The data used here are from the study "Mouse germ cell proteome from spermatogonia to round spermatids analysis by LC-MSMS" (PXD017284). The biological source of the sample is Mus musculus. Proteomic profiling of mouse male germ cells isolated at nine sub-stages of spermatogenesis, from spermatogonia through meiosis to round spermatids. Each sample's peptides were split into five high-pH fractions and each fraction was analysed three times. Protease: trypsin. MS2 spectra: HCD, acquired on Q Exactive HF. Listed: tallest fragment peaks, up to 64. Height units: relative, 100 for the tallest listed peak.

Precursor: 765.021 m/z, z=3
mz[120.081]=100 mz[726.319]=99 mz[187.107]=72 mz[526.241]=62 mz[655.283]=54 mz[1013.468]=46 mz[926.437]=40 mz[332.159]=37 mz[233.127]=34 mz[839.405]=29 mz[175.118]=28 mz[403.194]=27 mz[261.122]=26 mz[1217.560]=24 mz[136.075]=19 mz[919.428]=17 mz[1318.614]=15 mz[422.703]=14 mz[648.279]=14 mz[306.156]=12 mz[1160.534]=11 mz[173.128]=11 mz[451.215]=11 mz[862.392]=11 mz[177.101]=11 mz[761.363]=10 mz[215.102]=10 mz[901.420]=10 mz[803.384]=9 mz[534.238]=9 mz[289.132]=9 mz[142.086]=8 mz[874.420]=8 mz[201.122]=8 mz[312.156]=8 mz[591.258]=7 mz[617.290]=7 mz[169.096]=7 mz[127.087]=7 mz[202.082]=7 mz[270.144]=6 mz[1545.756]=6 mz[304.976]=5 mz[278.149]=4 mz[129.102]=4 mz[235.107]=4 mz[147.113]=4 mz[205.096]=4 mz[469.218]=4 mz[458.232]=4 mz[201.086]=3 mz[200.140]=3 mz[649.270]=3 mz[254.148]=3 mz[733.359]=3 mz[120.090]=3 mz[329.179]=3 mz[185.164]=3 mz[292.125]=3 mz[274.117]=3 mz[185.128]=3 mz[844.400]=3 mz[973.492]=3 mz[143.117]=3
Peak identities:
y1: 175.118
y2: 306.156
y3: 469.218
y4: 526.241
y5: 655.283
y6: 726.319
y7: 839.405
y8: 926.437
y9: 1013.468
y10: 1160.534
y11: 1217.560
y12: 1318.614
b2: 215.102
b3: 312.156
b6: 617.290
y2-NH3: 289.132
y18-NH3++: 901.420
a2: 187.107
int SL-CO: 173.128
int GF-CO: 177.101
int LA: 185.128
int AE: 201.086
int SL: 201.122
int GF: 205.096
int PY-CO: 233.127
int YA: 235.107
int PY: 261.122
int GFS-H2O: 274.117
int GFS: 292.125
int GGLT: 329.179
int PYA: 332.159
int PYAA: 403.194
int PYAAM: 534.238
int PYAAMG: 591.258
imm(F): 120.081
imm(Y): 136.075
Leading candidate: DVPYAAMGGLTGFSSLAEGYMR
Estimated probability: 0.99
Next best: none
Chemical formula: C101H153N25O32S2; Matched intensity: 82%; Backbone bonds with an ion: 15 of 21; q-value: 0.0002; Protein: Protein FAM221A (Fam221a, Q8C790); Location: 185-206; Protein's organism: Mus musculus; Neutral mass: 2292.041 Da